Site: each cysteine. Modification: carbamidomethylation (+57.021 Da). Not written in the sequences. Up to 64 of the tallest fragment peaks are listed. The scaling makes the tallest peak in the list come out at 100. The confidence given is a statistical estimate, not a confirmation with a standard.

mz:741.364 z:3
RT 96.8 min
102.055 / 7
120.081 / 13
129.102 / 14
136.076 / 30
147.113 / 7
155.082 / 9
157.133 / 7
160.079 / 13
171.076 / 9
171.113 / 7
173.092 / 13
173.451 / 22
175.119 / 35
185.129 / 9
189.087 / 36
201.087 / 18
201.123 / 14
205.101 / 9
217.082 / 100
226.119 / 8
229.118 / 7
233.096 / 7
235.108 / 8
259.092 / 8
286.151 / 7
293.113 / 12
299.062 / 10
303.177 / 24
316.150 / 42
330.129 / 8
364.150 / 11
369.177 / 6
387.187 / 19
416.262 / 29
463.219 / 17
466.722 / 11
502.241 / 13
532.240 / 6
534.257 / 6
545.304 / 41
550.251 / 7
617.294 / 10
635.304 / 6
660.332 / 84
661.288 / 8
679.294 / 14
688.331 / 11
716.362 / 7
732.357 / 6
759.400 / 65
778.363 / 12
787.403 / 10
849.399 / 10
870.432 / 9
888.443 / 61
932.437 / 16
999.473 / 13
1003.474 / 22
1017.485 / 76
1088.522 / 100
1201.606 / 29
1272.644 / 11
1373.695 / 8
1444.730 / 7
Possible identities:
#1 SEVAYEVATAIAEEVDELQR (firm)
Calculated monoisotopic mass: 2221.0750 Da
Cleavages seen: 18 of 19
From protein: 5-methyltetrahydropteroyltriglutamate--homocysteine S-methyltransferase (metE, A0AA86AMS5)
Location: 551-570
Species: Sulfurospirillum multivorans
Precursor neutral mass: 2221.070 Da
Order not shown by the fragments: S1-E2
What each peak is: 175.119 y1; 303.177 y2; 416.262 y3; 545.304 y4; 660.332 y5; 759.400 y6; 888.443 y7; 1017.485 y8; 1088.522 y9; 1201.606 y10; 1272.644 y11; 1373.695 y12; 1444.730 y13; 217.082 b2; 316.150 b3; 387.187 b4; 550.251 b5; 679.294 b6; 778.363 b7; 849.399 b8; 286.151 y2-17; 870.432 y7-18; 999.473 y8-18; 369.177 b4-18; 532.240 b5-18; 661.288 b6-18; 932.437 b9-18; 1003.474 b10-18; 189.087 a2; 155.082 internal-AT-18; 157.133 internal-AI-28; 171.113 internal-VA; 173.092 internal-AT; 185.129 internal-AI; 201.087 internal-AE; 201.123 internal-EV-28; 229.118 internal-EV; 235.108 internal-AY; 259.092 internal-EE; 293.113 internal-YE; 330.129 internal-AEE; 364.150 internal-AYE; 463.219 internal-EVAY; 102.055 imm(E); 136.076 imm(Y)

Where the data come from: Organisms in this study: Sulfurospirillum multivorans and Sulfurospirillum cavolei NBRC 109482. Sample conditions: material: cells; extract: crude extract, short SDS gel cleanup. Digestion: trypsin. The instrument was Orbitrap Fusion, and the fragmentation method was HCD.